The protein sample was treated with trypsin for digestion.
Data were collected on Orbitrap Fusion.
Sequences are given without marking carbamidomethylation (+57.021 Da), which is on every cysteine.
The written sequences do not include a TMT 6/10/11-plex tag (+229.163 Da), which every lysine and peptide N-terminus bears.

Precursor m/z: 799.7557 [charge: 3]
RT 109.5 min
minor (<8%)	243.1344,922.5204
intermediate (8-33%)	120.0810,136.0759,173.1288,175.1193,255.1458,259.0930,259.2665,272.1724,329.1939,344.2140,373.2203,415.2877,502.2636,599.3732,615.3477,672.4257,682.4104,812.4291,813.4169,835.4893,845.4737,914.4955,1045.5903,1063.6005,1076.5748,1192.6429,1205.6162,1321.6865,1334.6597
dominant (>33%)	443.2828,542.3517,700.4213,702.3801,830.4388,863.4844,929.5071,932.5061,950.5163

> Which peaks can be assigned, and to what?
* 175.1193 = y1+ +R
* 272.1724 = y2+ +P
* 373.2203 = y3+ +T
* 502.2636 = y4+ +E
* 615.3477 = y5+ +L
* 702.3801 = y6+ +S
* 830.4388 = y7+ +Q
* 929.5071 = y8+ +V
* 1076.5748 = y9+ +F
* 1205.6162 = y10+ +E
* 1334.6597 = y11+ +E
* 344.2140 = b1+ +N
* 443.2828 = b2+ +V
* 542.3517 = b3+ +V
* 599.3732 = b4+ +G
* 700.4213 = b5+ +T
* 863.4844 = b6+ +Y
* 950.5163 = b7+ +S
* 1063.6005 = b8+ +I
* 1192.6429 = b9+ +E
* 1321.6865 = b10+ +E
* 255.1458 = y2-NH3+
* 812.4291 = y7-H2O+
* 813.4169 = y7-NH3+
* 682.4104 = b5-H2O+
* 845.4737 = b6-H2O+
* 932.5061 = b7-H2O+
* 1045.5903 = b8-H2O+
* 415.2877 = a2+
* 672.4257 = a5+
* 835.4893 = a6+
* 922.5204 = a7+
* 243.1344 = IE internal
* 259.0930 = EE internal
* 120.0810 = imm. F
* 136.0759 = imm. Y

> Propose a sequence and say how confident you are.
{"NVVGTYSIEEFVQSLETPR": 0.99}

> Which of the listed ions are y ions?
y1, y2, y3, y4, y5, y6, y7, y8, y9, y10 and y11.

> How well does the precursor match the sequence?
The theoretical value, m/z 799.7548, yields a relative error of +1.1 ppm.

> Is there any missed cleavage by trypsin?
No, none.